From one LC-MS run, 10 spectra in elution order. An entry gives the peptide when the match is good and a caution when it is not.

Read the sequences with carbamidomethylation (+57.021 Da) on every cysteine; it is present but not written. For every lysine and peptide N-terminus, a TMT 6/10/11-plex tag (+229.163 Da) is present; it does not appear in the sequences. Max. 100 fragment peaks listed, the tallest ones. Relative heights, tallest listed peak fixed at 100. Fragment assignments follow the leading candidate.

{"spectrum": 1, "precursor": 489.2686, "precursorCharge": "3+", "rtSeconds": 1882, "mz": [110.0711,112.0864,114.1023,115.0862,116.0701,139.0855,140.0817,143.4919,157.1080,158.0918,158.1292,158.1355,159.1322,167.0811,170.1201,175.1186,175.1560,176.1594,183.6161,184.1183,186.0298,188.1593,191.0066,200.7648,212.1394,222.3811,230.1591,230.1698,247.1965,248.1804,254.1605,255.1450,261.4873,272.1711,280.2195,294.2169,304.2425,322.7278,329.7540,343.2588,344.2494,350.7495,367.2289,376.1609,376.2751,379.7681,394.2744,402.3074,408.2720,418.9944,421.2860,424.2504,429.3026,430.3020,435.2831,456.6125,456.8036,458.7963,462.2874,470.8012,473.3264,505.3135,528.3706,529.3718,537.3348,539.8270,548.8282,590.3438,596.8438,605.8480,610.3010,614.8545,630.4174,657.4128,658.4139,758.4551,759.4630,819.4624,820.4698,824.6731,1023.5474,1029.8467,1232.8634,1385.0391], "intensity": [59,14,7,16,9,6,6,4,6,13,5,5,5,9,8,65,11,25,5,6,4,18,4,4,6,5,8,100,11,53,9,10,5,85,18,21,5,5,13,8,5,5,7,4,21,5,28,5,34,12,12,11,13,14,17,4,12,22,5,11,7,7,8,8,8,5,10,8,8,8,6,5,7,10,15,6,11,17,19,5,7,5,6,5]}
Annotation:
175.12	y1 +R
272.17	y2 +P
294.22	b1(2+) +K
322.73	b2(2+) +G
435.28	b4(2+) +PQ
470.80	b5(2+) +A
157.11	y1-H2O
158.09	y1-NH3
254.16	y2-H2O
255.15	y2-NH3
462.29	b5-NH3(2+)
505.31	b6-H2O(2+)
548.83	b7-H3PO4(2+)
456.61	p-H3PO4(3+)
112.09	Imm-R-NH3
230.17	cleaved tag
Top hit: KGPQASS[Phospho]PR (medium, 80%); or KGPQAS[Phospho]SPR (very low, 15%)
The site of the modification is ambiguous.
Precursor neutral mass: 1464.784 Da

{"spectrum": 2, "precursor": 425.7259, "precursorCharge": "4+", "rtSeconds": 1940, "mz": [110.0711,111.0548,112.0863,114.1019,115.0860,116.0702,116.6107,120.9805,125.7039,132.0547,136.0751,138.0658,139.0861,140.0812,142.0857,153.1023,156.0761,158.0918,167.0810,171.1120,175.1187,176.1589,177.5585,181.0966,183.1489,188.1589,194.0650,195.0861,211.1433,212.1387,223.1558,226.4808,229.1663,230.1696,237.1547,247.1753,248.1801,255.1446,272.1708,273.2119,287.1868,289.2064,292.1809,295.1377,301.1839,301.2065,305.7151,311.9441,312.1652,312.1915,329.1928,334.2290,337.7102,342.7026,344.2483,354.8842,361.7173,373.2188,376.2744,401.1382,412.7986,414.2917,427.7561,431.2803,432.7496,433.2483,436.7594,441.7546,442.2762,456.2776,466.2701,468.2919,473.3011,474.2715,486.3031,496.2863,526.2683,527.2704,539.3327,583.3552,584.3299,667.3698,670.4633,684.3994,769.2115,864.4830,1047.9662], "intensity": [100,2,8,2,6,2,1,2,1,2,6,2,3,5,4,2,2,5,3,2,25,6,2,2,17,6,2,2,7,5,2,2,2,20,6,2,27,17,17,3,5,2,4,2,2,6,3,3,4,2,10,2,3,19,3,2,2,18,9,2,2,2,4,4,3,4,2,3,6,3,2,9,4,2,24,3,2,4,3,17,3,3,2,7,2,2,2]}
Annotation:
175.12	y1 +R
272.17	y2 +P
373.22	y3 +T
486.30	y4 +L
583.36	y5 +P
292.18	y5(2+)
473.30	b2 +SR
237.15	b2(2+)
301.18	b3(2+) +Q
158.09	y1-NH3
255.14	y2-NH3
468.29	y4-H2O
456.28	b2-NH3
584.33	b3-NH3
684.40	b4-H3PO4
342.70	b4-H3PO4(2+)
441.75	b6-H3PO4(2+)
289.21	a1
183.15	internal PL-CO
211.14	internal PL
312.19	internal PLT
110.07	Imm-H
112.09	Imm-R-NH3
230.17	cleaved tag
Top hit: SRQT[Phospho]PTHPLTPR (fairly high, 95%)
Precursor neutral mass: 1698.874 Da; Stretches of unproven order: S1-R2, T4-H7

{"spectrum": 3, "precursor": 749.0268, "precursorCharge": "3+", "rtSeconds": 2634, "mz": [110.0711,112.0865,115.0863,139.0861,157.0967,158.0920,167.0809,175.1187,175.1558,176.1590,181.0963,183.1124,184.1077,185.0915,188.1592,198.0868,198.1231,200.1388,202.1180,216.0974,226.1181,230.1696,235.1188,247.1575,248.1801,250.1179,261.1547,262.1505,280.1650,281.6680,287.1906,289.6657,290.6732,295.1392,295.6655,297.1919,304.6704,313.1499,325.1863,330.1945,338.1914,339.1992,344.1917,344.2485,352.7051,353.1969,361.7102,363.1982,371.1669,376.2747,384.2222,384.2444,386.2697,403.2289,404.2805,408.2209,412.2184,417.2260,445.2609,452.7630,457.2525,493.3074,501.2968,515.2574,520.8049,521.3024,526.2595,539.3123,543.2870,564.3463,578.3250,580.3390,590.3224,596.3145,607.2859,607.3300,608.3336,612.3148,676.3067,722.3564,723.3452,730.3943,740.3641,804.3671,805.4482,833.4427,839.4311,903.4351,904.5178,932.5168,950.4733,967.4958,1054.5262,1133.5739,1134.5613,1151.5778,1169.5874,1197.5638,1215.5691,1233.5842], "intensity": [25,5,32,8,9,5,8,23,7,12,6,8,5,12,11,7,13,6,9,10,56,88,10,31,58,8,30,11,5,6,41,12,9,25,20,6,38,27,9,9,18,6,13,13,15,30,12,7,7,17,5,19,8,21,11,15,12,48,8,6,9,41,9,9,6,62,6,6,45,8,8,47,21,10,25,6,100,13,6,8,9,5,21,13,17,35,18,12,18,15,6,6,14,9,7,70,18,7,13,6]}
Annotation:
175.12	y1 +R
262.15	y2 +S
363.20	y3 +T
607.29	y5 +PM[Oxidation]
287.19	b1 +G
384.24	b2 +P
521.30	b3 +H
261.15	b3(2+)
608.33	b4 +S
304.67	b4(2+)
353.20	b5(2+) +P
833.44	b6 +Q
417.23	b6(2+)
932.52	b7 +V
158.09	y1-NH3
543.29	y5-CH4SO
295.14	y5-H2O(2+)
676.31	y6-H3PO4
804.37	y7-H3PO4
903.44	y8-H3PO4
1215.57	y11-H3PO4
590.32	b4-H2O
295.67	b4-H2O(2+)
344.19	b5-H2O(2+)
408.22	b6-H2O(2+)
493.31	a3
580.34	a4
805.45	a6
904.52	a7
313.15	internal SPQ
325.19	internal PQV
412.22	internal SPQV
110.07	Imm-H
112.09	Imm-R-NH3
230.17	cleaved tag
Top hit: GPHSPQVPSQVQS[Phospho]PM[Oxidation]TSR (high, 99%)
Precursor neutral mass: 2244.059 Da; Stretches of unproven order: P8-S13, P14-M15

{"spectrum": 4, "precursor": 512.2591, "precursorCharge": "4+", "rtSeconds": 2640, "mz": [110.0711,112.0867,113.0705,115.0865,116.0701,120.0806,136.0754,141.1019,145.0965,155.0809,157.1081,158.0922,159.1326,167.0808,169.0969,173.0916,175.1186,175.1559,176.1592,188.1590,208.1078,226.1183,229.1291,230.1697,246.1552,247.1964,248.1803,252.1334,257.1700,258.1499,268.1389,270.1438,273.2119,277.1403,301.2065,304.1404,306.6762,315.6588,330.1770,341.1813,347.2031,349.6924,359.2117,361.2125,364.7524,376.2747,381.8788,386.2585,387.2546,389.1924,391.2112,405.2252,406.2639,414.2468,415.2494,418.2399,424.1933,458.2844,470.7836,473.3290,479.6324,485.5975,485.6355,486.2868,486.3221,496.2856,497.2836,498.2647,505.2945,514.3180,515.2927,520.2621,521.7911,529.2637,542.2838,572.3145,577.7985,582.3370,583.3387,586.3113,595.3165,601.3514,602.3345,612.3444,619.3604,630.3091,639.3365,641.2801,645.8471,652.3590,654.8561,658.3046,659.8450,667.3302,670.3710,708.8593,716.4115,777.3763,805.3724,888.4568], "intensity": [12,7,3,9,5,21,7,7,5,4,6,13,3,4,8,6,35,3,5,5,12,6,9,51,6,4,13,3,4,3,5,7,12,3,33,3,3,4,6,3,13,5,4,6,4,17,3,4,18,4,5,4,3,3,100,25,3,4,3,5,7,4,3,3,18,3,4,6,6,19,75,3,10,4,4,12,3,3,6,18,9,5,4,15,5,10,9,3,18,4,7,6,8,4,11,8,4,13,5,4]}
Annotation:
175.12	y1 +R
246.16	y2 +A
347.20	y3 +T
418.24	y4 +A
515.29	y5 +P
258.15	y5(2+)
612.34	y6 +P
306.68	y6(2+)
888.46	y8 +EF
301.21	b1 +A
415.25	b2 +N
514.32	b3 +V
601.35	b4 +S
157.11	y1-H2O
158.09	y1-NH3
229.13	y2-NH3
330.18	y3-NH3
498.26	y5-NH3
595.32	y6-NH3
583.34	b4-H2O
670.37	b5-H3PO4
273.21	a1
387.25	a2
486.32	a3
141.10	internal PA-CO
145.10	internal AT-CO
155.08	internal AT-H2O
169.10	internal PA
173.09	internal AT
252.13	internal PAT-H2O
270.14	internal PAT
341.18	internal PATA
520.26	internal PHRE
667.33	internal PHREF
110.07	Imm-H
112.09	Imm-R-NH3
120.08	Imm-F
230.17	cleaved tag
Top hit: ANVSS[Phospho]PHREFPPATAR (fairly high, 95%)
Precursor neutral mass: 2045.007 Da; Stretches of unproven order: S5-R8, E9-F10

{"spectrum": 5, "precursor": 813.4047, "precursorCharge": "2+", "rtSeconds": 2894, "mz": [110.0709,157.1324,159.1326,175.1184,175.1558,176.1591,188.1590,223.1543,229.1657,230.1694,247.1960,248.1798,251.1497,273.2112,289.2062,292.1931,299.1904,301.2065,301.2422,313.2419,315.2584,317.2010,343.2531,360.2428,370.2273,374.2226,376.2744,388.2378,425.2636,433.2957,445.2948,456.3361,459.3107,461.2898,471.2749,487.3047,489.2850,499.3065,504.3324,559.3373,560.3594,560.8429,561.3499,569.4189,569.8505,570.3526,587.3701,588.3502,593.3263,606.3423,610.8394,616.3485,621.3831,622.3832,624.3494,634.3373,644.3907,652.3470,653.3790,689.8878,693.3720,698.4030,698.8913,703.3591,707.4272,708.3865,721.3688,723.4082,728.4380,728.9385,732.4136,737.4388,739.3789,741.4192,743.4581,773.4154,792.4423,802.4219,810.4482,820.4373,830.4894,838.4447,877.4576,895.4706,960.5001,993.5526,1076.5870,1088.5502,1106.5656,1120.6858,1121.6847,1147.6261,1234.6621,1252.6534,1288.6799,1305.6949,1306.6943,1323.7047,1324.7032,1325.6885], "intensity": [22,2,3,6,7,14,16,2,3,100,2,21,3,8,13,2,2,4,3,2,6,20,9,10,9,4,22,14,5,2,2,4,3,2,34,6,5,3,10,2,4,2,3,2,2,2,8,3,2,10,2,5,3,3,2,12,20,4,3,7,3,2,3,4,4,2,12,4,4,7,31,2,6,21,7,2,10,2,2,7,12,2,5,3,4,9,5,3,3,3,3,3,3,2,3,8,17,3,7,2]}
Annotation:
376.27	y1 +K
504.33	y2 +Q
708.39	y4 +GM[Oxidation]
317.20	b1 +S
388.24	b2 +A
489.29	b3 +T
652.35	b4 +Y
487.30	y2-NH3
587.37	y3-CH4SO
644.39	y4-CH4SO
743.46	y5-CH4SO
370.23	b2-H2O
471.27	b3-H2O
634.34	b4-H2O
721.37	b5-H3PO4
820.44	b6-H3PO4
877.46	b7-H3PO4
289.21	a1
360.24	a2
461.29	a3
624.35	a4
230.17	cleaved tag
Top hit: SATYS[Phospho]VGM[Oxidation]QK (high, 99%)
Precursor neutral mass: 1624.795 Da; Stretches of unproven order: S5-V6, G7-M8

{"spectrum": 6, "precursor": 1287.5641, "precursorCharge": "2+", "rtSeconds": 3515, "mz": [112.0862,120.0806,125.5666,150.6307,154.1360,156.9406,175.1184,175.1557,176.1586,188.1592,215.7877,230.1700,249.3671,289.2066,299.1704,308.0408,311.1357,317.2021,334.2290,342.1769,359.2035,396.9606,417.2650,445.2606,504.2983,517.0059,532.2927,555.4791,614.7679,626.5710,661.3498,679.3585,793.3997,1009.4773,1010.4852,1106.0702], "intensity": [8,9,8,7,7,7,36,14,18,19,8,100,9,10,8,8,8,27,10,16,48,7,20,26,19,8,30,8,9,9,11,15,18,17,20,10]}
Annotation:
175.12	y1 +R
359.20	y3 +PS
317.20	b1 +S
445.26	b2 +Q
532.29	b3 +S
679.36	b4 +F
793.40	b5 +N
1009.48	b7 +TD
342.18	y3-NH3
661.35	b4-H2O
289.21	a1
417.27	a2
504.30	a3
112.09	Imm-R-NH3
120.08	Imm-F
230.17	cleaved tag
1010.49	b7 iso1
Top hit: SQSFNTDTTTSGISSMSSS[Phospho]PSR (very low, 35%); or SQSFNTDTTTSGISS[Phospho]MSSSPSR (very low, 10%); or SQSFNTDTTTSGIS[Phospho]SMSSSPSR (very low, 5%); or SQSFNTDTTTS[Phospho]GISSMSSSPSR (very low, 5%)
The site of the modification is ambiguous.
Precursor neutral mass: 2573.114 Da

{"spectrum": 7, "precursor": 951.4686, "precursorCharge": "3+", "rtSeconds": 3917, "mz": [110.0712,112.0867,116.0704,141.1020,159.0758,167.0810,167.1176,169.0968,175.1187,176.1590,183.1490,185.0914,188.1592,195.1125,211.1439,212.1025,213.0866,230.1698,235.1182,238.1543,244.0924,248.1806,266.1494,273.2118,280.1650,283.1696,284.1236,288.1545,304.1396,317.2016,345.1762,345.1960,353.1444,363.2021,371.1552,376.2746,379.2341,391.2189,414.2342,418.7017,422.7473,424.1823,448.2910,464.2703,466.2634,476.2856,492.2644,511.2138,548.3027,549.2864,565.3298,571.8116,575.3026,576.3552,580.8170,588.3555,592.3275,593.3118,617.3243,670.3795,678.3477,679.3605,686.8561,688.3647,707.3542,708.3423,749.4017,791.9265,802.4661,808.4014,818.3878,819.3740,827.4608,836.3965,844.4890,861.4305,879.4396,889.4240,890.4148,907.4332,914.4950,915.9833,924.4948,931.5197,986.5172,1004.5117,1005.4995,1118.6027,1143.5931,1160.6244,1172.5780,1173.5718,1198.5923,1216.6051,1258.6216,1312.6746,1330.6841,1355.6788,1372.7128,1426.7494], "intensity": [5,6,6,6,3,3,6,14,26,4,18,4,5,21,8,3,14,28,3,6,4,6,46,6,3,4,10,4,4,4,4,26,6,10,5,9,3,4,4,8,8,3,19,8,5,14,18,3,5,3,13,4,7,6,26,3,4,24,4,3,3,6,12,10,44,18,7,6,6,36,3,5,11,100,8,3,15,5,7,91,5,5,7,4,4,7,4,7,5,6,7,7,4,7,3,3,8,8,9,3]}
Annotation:
175.12	y1 +R
565.33	y4 +PHR
283.17	y4(2+)
345.20	b1 +D
492.26	b2 +F
593.31	b3 +T
707.35	b4 +N
836.40	b5 +E
907.43	b6 +A
1172.58	b9 +PPA
548.30	y4-NH3
844.49	y7-H3PO4
422.75	y7-H3PO4(2+)
931.52	y8-H3PO4
466.26	y8-H3PO4(2+)
1160.62	y11-H3PO4
580.82	y11-H3PO4(2+)
1372.71	y13-H3PO4
686.86	y13-H3PO4(2+)
791.93	y15-H3PO4(2+)
924.49	y18-H3PO4(2+)
575.30	b3-H2O
818.39	b5-H2O
819.37	b5-NH3
889.42	b6-H2O
890.41	b6-NH3
317.20	a1
464.27	a2
679.36	a4
808.40	a5
879.44	a6
141.10	internal AP-CO
159.08	internal AS
167.08	internal SP-H2O
167.12	internal PP-CO
169.10	internal AP
183.15	internal PL-CO
185.09	internal SP
195.11	internal PP
211.14	internal PL
213.09	internal PD
235.12	internal PH
244.09	internal NE
266.15	internal APP
284.12	internal PDA
363.20	internal PPAP
371.16	internal PDAS
379.23	internal PAPL
391.22	internal PHR
476.29	internal PPAPL
110.07	Imm-H
112.09	Imm-R-NH3
230.17	cleaved tag
1173.57	b9 iso1
Top hit: DFTNEAPPAPLPDASASPLS[Phospho]PHRR (fairly high, 95%)
Precursor neutral mass: 2851.384 Da; Stretches of unproven order: P7-A9, P10-S20, P21-R23

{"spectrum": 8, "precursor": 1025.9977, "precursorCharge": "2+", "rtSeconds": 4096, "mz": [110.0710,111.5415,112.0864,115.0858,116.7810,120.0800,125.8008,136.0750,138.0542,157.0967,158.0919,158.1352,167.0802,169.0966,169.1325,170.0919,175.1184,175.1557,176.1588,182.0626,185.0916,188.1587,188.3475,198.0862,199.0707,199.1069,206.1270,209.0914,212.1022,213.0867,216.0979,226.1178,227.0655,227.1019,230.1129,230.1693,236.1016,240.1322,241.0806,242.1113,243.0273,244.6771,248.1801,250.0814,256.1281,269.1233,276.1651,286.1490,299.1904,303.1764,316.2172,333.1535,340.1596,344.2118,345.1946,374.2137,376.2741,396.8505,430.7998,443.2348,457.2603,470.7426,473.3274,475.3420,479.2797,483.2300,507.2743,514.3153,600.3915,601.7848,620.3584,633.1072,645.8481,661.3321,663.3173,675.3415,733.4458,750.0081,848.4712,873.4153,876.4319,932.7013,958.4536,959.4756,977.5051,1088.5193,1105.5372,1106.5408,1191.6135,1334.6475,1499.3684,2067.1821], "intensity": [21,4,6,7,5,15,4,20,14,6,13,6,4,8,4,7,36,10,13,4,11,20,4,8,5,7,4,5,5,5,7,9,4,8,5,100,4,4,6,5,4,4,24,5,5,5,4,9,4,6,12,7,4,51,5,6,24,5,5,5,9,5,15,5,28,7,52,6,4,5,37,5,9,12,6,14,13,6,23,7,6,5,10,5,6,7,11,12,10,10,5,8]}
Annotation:
175.12	y1 +R
303.18	y2 +Q
374.21	y3 +A
344.21	b1 +N
507.27	b2 +Y
620.36	b3 +I
733.45	b4 +L
848.47	b5 +D
1191.61	b8 +QTN
158.09	y1-NH3
286.15	y2-NH3
443.23	y4-H3PO4
663.32	y6-H3PO4
876.43	y8-H3PO4
1105.54	y10-H3PO4
316.22	a1
479.28	a2
112.09	Imm-R-NH3
136.08	Imm-Y
230.17	cleaved tag
1106.54	y10-H3PO4 iso1
Top hit: NYILDQTNVYGS[Phospho]AQR (high, 99%)
Precursor neutral mass: 2049.981 Da; Stretches of unproven order: Q6-N8, V9-S12

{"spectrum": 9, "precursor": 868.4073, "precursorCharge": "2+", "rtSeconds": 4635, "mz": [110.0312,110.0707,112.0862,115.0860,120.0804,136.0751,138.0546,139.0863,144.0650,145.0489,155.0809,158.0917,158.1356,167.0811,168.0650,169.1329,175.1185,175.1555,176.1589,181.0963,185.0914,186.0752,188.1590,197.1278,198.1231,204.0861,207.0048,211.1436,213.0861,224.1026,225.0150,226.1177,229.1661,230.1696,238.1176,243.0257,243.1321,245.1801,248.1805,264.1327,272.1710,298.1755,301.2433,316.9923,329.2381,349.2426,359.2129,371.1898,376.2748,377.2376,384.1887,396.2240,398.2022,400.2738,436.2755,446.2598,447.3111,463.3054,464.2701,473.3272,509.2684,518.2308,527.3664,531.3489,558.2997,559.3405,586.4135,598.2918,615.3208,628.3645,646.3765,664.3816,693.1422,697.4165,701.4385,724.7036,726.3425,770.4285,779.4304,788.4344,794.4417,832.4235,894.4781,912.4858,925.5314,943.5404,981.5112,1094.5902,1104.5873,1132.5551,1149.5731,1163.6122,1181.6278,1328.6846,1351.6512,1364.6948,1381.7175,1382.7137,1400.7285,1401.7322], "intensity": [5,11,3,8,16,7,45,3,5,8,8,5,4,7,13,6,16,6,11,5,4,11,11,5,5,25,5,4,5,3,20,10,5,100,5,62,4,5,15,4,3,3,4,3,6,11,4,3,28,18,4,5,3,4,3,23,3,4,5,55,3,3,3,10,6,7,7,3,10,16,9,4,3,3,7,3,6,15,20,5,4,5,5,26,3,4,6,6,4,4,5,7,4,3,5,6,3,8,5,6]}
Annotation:
175.12	y1 +R
558.30	y5
615.32	y6 +G
912.49	y9 +PSL
377.24	b1 +F
158.09	y1-NH3
598.29	y6-NH3
894.48	y9-H2O
981.51	y10-H3PO4
1094.59	y11-H3PO4
446.26	b2-H3PO4
559.34	b3-H3PO4
726.34	b4-H3PO4
349.24	a1
112.09	Imm-R-NH3
120.08	Imm-F
230.17	cleaved tag
Top hit: FS[Phospho]LS[Phospho]PSLGPQASR (fairly high, 95%)
Precursor neutral mass: 1734.800 Da; Stretches of unproven order: S2-S4, P5-L7, P9-S12

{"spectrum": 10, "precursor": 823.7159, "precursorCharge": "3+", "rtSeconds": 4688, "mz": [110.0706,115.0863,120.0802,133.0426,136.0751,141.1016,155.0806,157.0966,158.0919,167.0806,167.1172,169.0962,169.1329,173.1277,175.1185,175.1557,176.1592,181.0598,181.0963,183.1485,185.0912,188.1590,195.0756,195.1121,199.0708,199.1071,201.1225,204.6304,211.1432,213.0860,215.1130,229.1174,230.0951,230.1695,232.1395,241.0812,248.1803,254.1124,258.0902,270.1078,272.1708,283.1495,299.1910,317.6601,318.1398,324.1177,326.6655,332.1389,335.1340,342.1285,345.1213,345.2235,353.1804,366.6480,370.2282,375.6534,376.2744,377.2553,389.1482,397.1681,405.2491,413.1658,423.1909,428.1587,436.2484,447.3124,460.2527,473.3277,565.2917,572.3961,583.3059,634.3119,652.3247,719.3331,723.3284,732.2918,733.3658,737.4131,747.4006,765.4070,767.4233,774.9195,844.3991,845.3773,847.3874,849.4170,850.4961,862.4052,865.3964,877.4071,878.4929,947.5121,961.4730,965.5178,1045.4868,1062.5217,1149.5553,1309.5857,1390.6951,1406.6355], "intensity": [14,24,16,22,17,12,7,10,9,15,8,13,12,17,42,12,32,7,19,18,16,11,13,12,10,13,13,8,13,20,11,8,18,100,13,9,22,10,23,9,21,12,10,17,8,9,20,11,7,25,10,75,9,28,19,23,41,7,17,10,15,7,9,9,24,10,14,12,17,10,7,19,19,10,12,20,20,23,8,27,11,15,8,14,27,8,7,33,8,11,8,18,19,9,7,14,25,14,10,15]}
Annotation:
175.12	y1 +R
232.14	y2 +G
345.22	y3 +L
460.25	y4 +D
733.37	y6 +CL
862.41	y7 +E
961.47	y8 +V
1062.52	y9 +T
1149.56	y10 +S
1309.59	y11 +C
1406.64	y12 +P
397.17	b1 +S[Phospho]
332.14	b3(2+) +HE
375.65	b4(2+) +S
158.09	y1-NH3
215.11	y2-NH3
844.40	y7-H2O
436.25	b2-H3PO4
565.29	b3-H3PO4
283.15	b3-H3PO4(2+)
652.32	b4-H3PO4
732.29	b4-H2O
326.67	b4-H3PO4(2+)
366.65	b4-H2O(2+)
765.41	b5-H3PO4
845.38	b5-H2O
423.19	b5-H2O(2+)
878.49	b6-H3PO4
965.52	b7-H3PO4
1045.49	b7-H2O
345.12	internal SPC
389.15	internal VEC
110.07	Imm-H
133.04	Imm-C(cam)
230.17	cleaved tag
Top hit: S[Phospho]HESLLSPCSTVECLDLGR (high, 99%)
Precursor neutral mass: 2468.126 Da; Stretches of unproven order: H2-E3, L5-S7, C14-L15

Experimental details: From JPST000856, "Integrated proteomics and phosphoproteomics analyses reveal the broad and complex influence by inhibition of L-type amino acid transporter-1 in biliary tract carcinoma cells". Organism of origin: Homo sapiens. Recorded for this sample: strain: KKU-100; material: biliary tract cancer cells; extract: IMAC phosphopeptide enrichment. The digestion used trypsin. Instrument used: Q Exactive.